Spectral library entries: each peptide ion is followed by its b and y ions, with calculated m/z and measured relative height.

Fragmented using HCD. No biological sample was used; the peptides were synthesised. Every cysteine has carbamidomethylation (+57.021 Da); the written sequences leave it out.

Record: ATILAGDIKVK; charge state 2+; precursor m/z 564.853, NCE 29
147.113  6 y1
173.092  15 b2
246.181  4 y2
286.176  18 b3
365.727  2 y7^2+
374.276  6 y3
399.260  13 b4
422.269  10 y8^2+
470.297  3 b5
478.811  19 y9^2+
487.360  11 y4
529.334  7 y10^2+
602.387  4 y5
642.346  2 b7
659.409  55 y6
730.446  100 y7
755.430  1 b8
843.530  79 y8
956.614  19 y9
982.593  4 b10

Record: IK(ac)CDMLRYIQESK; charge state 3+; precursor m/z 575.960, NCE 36
147.113  37 y1
234.145  83 y2
284.197  27 b2
363.187  21 y3
480.244  4 b7^2+
491.246  18 y4
561.775  16 b8^2+
584.313  25 y9^2+
641.827  19 y10^2+
721.842  100 y11^2+
767.393  5 y6
806.895  80 y12^2+
923.495  11 y7
1036.579  5 y8
1122.543  24 b8
1167.619  6 y9
1282.646  13 y10
1442.677  5 y11

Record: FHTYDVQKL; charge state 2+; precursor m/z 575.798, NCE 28
132.102  2 y1
260.197  36 y2
285.135  100 b2
386.182  16 b3
388.255  8 y3
487.324  10 y4
502.264  44 y8^2+
510.251  9 b8^2+
602.351  5 y5
664.273  19 b5
763.341  27 b6
765.414  15 y6
866.462  64 y7
891.400  35 b7
1003.521  1 y8
1019.495  2 b8

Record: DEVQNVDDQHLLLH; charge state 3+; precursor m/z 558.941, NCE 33
156.077  91 y1
245.077  100 b2
269.161  19 y2
316.698  3 y5^2+
344.145  9 b3
380.727  3 y6^2+
382.245  10 y3
438.240  7 y7^2+
495.329  7 y4
495.754  14 y8^2+
545.288  10 y9^2+
602.309  14 y10^2+
632.388  7 y5
666.339  3 y11^2+
715.873  3 y12^2+
760.446  2 y6
875.473  3 y7
990.500  8 y8
1089.569  2 y9
1203.612  2 y10

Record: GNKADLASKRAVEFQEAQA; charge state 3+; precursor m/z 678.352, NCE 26
172.072  2 b2
218.114  28 y2
289.151  7 y3
371.204  5 b4
418.193  2 y4
486.231  9 b5
599.315  9 b6
670.352  10 b7
670.868  16 b13^2+
744.402  12 b14^2+
808.431  33 b15^2+
831.926  3 y15^2+
867.444  5 y16^2+
872.952  57 b16^2+
908.471  100 b17^2+
972.500  10 b18^2+

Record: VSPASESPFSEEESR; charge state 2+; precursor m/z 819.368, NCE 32
175.119  5 y1
187.108  9 b2
262.151  16 y2
284.160  3 b3
355.198  5 b4
391.194  7 y3
442.230  2 b5
490.720  9 y8^2+
520.236  10 y4
534.236  4 y9^2+
571.272  3 b6
642.273  1 y11^2+
649.279  6 y5
658.304  2 b7
726.318  75 y13^2+
736.311  14 y6
769.834  7 y14^2+
883.379  9 y7
980.432  100 y8
1067.464  57 y9
1196.507  20 y10
1283.539  50 y11
1354.576  19 y12
1451.629  10 y13

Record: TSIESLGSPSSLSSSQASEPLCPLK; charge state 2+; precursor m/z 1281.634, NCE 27
147.113  3 y1
189.087  2 b2
260.197  1 y2
302.171  5 b3
357.250  44 y3
431.214  10 b4
517.280  21 y4
518.246  9 b5
630.364  2 y5
631.330  8 b6
688.351  6 b7
727.417  100 y6
775.383  18 b8
856.460  14 y7
872.436  1 b9
894.446  24 y17^2+
937.962  6 y18^2+
943.492  27 y8
959.468  4 b10
966.473  5 y19^2+
1014.529  25 y9
1023.015  8 y20^2+
1046.500  3 b11
1066.531  9 y21^2+
1131.052  4 y22^2+
1142.587  12 y10
1159.584  7 b12
1229.620  19 y11
1246.616  4 b13
1316.651  26 y12
1403.683  50 y13
1516.768  12 y14
1548.739  2 b16
1603.800  12 y15
1619.776  3 b17
1690.832  5 y16
1706.808  2 b18
1787.884  80 y17
1835.850  3 b19
1874.916  13 y18
1931.938  28 y19
1932.903  21 b20

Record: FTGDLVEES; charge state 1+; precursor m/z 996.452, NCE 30
106.050  4 y1
249.123  30 b2
306.145  6 b3
421.172  100 b4
463.203  6 y4
534.256  57 b5
633.324  26 b6
762.367  12 b7
891.409  9 b8

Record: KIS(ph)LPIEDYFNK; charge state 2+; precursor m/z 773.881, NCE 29
147.113  13 y1
242.186  20 b2
261.156  25 y2
408.224  13 y3
409.185  4 b3
522.269  6 b4
571.287  25 y4
686.314  10 y5
732.406  5 b6
815.357  9 y6
928.441  3 y7
976.475  12 b8
1025.494  100 y8
1138.578  16 y9
1305.576  9 y10

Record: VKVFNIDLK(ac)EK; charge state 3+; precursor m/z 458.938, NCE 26
147.113  3 y1
228.171  8 b2
276.155  11 y2
280.176  6 y4^2+
294.679  6 b5^2+
327.239  4 b3
337.690  2 y5^2+
351.221  2 b6^2+
394.232  3 y6^2+
408.734  4 b7^2+
446.261  39 y3
474.307  4 b4
559.345  55 y4
588.350  24 b5
638.369  14 y10^2+
674.372  100 y5
701.434  3 b6
787.456  10 y6
816.461  10 b7
901.499  4 y7
929.545  1 b8
1048.567  2 y8